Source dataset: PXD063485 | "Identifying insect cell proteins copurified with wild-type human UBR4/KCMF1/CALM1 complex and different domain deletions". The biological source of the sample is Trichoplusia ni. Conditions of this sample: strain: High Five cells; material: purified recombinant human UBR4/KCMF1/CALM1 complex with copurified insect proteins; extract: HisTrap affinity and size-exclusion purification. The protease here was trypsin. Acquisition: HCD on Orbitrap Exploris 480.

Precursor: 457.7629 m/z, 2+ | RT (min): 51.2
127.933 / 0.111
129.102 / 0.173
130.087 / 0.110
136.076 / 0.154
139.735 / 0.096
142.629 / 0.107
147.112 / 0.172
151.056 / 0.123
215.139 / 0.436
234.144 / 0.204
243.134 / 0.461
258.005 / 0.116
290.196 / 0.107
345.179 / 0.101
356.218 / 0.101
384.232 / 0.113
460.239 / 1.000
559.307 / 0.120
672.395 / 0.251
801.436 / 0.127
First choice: IELVPESK, probability 0.99
Mass error: -0.9 ppm | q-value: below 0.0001 | From protein: Uncharacterized protein LOC113502290 isoform X1 (LOC113502290, A0A7E5WHH4) | Protein's organism: Trichoplusia ni | Order not shown by the fragments: P5-E6
Matched peaks: 147.112 y1 | 234.144 y2 | 460.239 y4 | 559.307 y5 | 672.395 y6 | 801.436 y7 | 243.134 b2 | 356.218 b3 | 129.102 y1-H2O | 130.087 y1-NH3 | 345.179 y3-H2O | 215.139 a2